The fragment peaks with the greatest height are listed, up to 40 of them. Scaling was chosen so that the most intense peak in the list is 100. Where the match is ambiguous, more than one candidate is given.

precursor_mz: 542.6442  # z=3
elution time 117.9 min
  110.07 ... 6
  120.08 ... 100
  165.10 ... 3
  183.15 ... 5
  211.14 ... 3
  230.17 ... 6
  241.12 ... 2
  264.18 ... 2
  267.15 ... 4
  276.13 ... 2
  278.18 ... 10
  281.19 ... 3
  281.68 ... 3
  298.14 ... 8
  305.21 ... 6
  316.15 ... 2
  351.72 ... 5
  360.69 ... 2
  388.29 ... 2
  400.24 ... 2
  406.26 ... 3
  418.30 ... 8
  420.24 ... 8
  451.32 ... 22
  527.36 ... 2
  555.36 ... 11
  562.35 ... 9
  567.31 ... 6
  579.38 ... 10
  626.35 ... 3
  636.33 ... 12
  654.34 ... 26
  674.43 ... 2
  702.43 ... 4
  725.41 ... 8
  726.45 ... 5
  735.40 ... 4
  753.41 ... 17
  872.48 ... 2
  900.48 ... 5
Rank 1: [+304.2071]-DFSVFFQK[+304.2071] (0.99)
Mods: a TMTpro tag on the N-terminus and a TMTpro tag on K8
Elemental formula: C66[13C]14H118N12[15N]4O19
Calculated mass: 1624.9110 Da
Bonds covered: 7 of 7
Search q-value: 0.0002
Source protein: Mitochondrial proton/calcium exchanger protein (LETM1, O95202)
Organism: Homo sapiens
Marked peaks: 451.32 (y1), 579.38 (y2), 726.45 (y3), 420.24 (b1), 567.31 (b2), 654.34 (b3), 753.41 (b4), 900.48 (b5), 562.35 (y2-NH3), 281.68 (y2-NH3^2), 636.33 (b3-H2O), 735.40 (b4-H2O), 626.35 (a3), 725.41 (a4), 872.48 (a5), 276.13 (int. FQ), 120.08 (immonium F), 305.21 (tag ion)

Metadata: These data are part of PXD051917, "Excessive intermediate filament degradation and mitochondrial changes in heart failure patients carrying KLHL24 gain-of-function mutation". The sample derives from Homo sapiens. enzyme=trypsin. The instrument was Orbitrap Exploris 480, and the fragmentation method was HCD.